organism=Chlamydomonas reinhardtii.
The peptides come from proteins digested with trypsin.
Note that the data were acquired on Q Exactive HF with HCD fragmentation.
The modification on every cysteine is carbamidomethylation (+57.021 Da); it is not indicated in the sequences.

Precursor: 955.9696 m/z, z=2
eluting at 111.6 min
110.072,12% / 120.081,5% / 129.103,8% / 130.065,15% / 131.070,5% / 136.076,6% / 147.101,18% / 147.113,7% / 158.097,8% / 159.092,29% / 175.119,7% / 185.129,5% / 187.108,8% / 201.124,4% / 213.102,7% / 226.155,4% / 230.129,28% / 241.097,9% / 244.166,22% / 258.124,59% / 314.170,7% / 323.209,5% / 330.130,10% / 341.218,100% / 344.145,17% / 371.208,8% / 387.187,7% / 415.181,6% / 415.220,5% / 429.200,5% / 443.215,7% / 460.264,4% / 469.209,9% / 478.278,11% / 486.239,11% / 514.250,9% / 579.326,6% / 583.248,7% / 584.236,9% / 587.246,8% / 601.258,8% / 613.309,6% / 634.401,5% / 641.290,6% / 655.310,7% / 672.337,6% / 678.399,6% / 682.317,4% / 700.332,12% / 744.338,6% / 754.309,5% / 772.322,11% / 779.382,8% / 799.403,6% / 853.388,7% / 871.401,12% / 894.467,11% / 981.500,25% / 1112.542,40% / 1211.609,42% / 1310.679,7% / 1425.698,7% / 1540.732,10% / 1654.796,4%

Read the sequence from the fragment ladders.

The precursor ion (m/z 955.9696, charge 2+) has a neutral mass of 1909.925 Da.

y series from the C-terminal end, starting value H2O + H+ (19.018):
y1 147.113: +128.095 = K
y2 244.166: +97.053 = P
y3 341.218: +97.052 = P
y4 478.278: +137.060 = H
y5 579.326: +101.048 = T
y6 678.399: +99.073 = V
y8 894.467: +216.068 = a mass that would fit D + T, or E + S
y9 981.500: +87.033 = S
y10 1112.542: +131.042 = M
y11 1211.609: +99.067 = V
y12 1310.679: +99.070 = V
y13 1425.698: +115.019 = D
y14 1540.732: +115.034 = D
Last y ion to MH+: 370.20 = a gap, not read here

For the b series, read from the N-terminus and start from a proton (1.007):
b2 258.124: +257.117 = a mass that would fit A + W, or E + Q
b3 371.208: +113.084 = L/I
b4 486.239: +115.031 = D
b5 601.258: +115.019 = D
b6 700.332: +99.074 = V
b7 799.403: +99.071 = V

Together the steps give (257.117 Da)LDDVVMS(216.068 Da)VTHPPK, with each open stretch written as its mass. Mass does not tell L from I, so L stands for either.

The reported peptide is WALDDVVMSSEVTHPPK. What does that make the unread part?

- WA: calculated 257.116, observed 257.117
- SE: calculated 216.075, observed 216.068
Its calculated mass is 1909.924 Da, and the precursor gives 1909.925.

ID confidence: firm
Marked peaks:
341.218: y(3)
258.124: b(2)
1211.609: y(11)
1112.542: y(10)
159.092: immonium W
230.129: a(2)
981.500: y(9)
244.166: y(2)
344.145: internal LDD
700.332: b(6)
110.072: immonium H
894.467: y(8)
478.278: y(4)
486.239: b(4)
330.130: internal DDV
1540.732: y(14)
601.258: b(5)
129.103: y(1)-H2O
371.208: b(3)
1310.679: y(12)
443.215: internal LDDV
147.113: y(1)
1425.698: y(13)
314.170: internal DVV
583.248: b(5)-H2O
672.337: a(6)
579.326: y(5)
678.399: y(6)
415.181: internal ALDD
799.403: b(7)
323.209: y(3)-H2O
185.129: internal AL
429.200: internal DDVV
682.317: b(6)-H2O
226.155: y(2)-H2O
201.124: internal VT
460.264: y(4)-H2O